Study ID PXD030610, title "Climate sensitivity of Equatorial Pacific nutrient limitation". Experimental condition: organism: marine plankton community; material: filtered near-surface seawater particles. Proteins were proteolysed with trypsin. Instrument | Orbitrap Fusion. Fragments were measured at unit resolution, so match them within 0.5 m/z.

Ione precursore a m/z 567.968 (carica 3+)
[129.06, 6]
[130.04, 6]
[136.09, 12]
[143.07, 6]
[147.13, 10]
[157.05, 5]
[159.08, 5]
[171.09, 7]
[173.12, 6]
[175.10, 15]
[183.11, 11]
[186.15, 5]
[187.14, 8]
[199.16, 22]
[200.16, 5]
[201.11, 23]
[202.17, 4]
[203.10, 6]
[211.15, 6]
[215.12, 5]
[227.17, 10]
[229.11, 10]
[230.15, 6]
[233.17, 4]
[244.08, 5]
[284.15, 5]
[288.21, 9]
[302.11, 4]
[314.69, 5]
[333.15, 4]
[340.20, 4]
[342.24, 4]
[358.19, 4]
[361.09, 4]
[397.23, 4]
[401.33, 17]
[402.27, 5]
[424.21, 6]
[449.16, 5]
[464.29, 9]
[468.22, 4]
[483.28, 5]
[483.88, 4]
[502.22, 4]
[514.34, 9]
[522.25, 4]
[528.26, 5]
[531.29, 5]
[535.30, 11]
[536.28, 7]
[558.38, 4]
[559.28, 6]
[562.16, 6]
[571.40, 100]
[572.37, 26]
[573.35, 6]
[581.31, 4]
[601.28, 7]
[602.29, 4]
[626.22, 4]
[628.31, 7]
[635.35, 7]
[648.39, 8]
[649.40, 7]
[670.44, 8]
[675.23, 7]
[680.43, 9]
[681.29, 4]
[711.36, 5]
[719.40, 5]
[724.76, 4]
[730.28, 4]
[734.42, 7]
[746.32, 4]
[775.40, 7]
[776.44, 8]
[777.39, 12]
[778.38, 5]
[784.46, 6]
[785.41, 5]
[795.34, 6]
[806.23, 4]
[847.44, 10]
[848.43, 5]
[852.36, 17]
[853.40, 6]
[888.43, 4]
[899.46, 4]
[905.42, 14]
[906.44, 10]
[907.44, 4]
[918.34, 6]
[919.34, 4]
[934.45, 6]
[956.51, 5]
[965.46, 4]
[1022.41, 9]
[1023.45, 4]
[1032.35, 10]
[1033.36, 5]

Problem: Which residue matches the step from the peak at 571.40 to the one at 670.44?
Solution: Gap of 99.04 observed, consistent with residue mass 99.07 for valine (V).

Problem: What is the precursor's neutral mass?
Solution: A neutral mass of 1700.882 Da follows from (m/z − 1.00728) × 3.

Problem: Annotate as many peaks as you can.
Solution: 175.10 y1+ +R | 288.21 y2+ +L | 401.33 y3+ +L | 201.11 y3++ | 514.34 y4+ +L | 571.40 y5+ +G | 670.44 y6+ +V | 784.46 y7+ +N | 899.46 y8+ +D | 956.51 y9+ +G | 227.17 b2+ +LL | 342.24 b3+ +D | 528.26 b5+ +EG | 675.23 b6+ +M(ox) | 746.32 b7+ +A | 918.34 b9+ +GD | 1032.35 b10+ +N | 157.05 y1-H2O+ | 199.16 a2+ | 572.37 y5+ M+1 | 919.34 b9+ M+1 | 1033.36 b10+ M+1

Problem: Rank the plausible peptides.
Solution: LLDEGM(ox)AGDNVGLLLR (99%)

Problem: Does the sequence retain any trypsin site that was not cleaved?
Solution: No missed cleavages.